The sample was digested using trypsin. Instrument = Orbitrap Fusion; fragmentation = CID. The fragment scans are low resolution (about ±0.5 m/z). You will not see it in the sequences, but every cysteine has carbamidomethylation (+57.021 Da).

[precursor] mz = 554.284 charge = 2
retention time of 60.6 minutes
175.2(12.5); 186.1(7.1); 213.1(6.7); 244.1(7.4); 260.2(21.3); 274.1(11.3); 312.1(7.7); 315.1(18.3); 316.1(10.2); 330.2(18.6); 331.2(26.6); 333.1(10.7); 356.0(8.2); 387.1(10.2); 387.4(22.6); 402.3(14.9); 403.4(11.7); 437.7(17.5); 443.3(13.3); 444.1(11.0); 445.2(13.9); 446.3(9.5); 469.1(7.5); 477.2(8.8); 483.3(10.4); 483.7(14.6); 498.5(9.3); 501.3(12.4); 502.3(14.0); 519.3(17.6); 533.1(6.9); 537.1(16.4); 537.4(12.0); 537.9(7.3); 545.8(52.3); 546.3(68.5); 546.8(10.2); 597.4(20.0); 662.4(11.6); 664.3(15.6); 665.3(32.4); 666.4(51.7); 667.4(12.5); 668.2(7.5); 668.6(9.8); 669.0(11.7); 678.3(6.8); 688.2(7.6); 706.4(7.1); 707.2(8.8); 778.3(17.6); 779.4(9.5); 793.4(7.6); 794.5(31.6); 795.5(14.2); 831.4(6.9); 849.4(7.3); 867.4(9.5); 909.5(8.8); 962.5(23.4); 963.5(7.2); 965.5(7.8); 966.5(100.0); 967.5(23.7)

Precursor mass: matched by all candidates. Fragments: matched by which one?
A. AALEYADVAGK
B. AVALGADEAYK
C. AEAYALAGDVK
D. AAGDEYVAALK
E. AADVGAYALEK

Pick D, AAGDEYVAALK. Matched ions (b and y): 3 for A, 3 for B, 1 for C, 13 for D and 4 for E.

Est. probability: 0.99
Annotation:
- y2, 260.2
- b4, 315.1
- y3, 331.2
- y4, 402.3
- y9(2+) or y5-H2O, 483.3
- y5, 501.3
- p-NH3(2+), 546.3
- y6, 664.3
- a7, 678.3
- b7-H2O, 688.2
- b7, 706.4
- y7, 793.4
- y9, 965.5